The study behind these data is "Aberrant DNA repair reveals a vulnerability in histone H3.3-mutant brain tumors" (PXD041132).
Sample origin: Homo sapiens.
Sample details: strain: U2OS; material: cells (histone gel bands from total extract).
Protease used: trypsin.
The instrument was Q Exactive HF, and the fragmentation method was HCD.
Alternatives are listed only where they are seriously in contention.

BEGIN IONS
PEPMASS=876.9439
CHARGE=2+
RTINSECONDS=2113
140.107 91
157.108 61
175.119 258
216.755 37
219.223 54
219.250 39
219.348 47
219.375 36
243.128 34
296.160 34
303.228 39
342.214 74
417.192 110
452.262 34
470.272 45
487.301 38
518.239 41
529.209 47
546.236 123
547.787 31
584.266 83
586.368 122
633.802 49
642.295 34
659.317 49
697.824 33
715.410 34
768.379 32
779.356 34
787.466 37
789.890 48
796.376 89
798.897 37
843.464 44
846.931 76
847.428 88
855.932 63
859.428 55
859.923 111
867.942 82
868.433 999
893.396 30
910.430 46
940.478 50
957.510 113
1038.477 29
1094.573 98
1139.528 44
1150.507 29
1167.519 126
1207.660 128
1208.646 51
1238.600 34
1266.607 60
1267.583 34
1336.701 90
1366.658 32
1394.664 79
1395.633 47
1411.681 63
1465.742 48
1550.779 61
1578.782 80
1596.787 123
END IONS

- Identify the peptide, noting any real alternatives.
  RMEELHNQEVQK(+56.03)R (0.90)

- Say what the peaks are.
  868.433 (precursor-NH3++), 175.119 (y1+), 1207.660 (y9+), 1167.519 (b9+), 546.236 (b4+), 1596.787 (y12+), 586.368 (y4+), 957.510 (y7+), 417.192 (b3+), 1094.573 (y8+), 1336.701 (y10+), 796.376 (b6+), 584.266 (b9++), 867.942 (precursor-H2O++), 1578.782 (b12+), 1394.664 (b11+), 342.214 (y2-NH3+), 1550.779 (a12+), 157.108 (y1-H2O+), 1266.607 (b10+), 940.478 (y7-NH3+), 633.802 (b10++), 659.317 (b5+), 789.890 (b12++), 1465.742 (y11+), 529.209 (b4-NH3+), 910.430 (b7+), 470.272 (y3-NH3+), 843.464 (y6+), 1139.528 (a9+), 518.239 (a4+), 487.301 (y3+), 798.897 (y12++), 715.410 (y5+), 1238.600 (a10+), 779.356 (b6-NH3+), 642.295 (b5-NH3+), 697.824 (b11++), 768.379 (a6+), 1366.658 (a11+), 547.787 (y8++), 893.396 (b7-NH3+), 1150.507 (b9-NH3+), 1038.477 (b8+)

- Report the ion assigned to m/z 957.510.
  The ion at m/z 957.510 is y7+, corresponding to the last 7 residues (NQEVQKR), charge 1+.